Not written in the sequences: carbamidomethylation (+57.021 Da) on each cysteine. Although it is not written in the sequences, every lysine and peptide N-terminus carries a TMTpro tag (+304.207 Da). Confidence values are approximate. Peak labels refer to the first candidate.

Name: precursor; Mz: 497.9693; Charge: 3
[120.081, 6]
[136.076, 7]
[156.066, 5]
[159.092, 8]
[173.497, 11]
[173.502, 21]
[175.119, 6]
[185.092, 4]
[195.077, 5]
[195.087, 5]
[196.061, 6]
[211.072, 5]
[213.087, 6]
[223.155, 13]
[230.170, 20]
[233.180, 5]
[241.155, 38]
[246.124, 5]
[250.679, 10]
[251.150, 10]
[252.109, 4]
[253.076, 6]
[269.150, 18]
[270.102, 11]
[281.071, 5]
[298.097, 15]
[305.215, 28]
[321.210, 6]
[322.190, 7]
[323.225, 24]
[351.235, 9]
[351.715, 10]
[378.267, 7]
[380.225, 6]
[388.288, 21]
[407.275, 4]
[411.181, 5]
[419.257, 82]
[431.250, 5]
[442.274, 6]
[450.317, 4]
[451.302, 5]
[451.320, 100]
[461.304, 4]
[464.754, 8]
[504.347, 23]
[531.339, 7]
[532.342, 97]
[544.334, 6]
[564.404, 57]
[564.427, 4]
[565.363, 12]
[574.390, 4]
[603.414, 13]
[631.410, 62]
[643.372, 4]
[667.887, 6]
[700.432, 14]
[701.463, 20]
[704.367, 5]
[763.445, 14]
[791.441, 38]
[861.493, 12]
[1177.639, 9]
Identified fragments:
| m/z | ion |
|---|---|
| 451.320 | y1+ +K |
| 564.404 | y2+ +L |
| 701.463 | y3+ +H |
| 351.235 | y3++ |
| 861.493 | y4+ +C |
| 431.250 | y4++ |
| 419.257 | b1+ +N |
| 532.342 | b2+ +L |
| 631.410 | b3+ +V |
| 791.441 | b4+ +C |
| 464.754 | b5++ +H |
| 504.347 | a2+ |
| 603.414 | a3+ |
| 763.445 | a4+ |
| 223.155 | internal-HL-CO |
| 251.150 | internal-HL |
| 270.102 | internal-CH-CO |
| 298.097 | internal-CH |
| 411.181 | internal-CHL |
| 305.215 | intact tag |
Candidate: NLVCHLK, probability 99%
Mods: only the fixed ones; Molecular formula: C54[13C]14H116N14[15N]4O16S; Calculated monoisotopic mass: 1490.8888 Da; Mass error: -1.9 ppm; Backbone bonds with an ion: 6 of 6; Observed mass: 1490.886 Da; Order not fixed by the main ion series: none

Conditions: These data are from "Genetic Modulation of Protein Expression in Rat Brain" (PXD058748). Origin (species): Rattus norvegicus. Sample details: material: whole brain. Digestion of the proteins employed trypsin. Mass spectrometer Orbitrap Fusion, fragmentation HCD.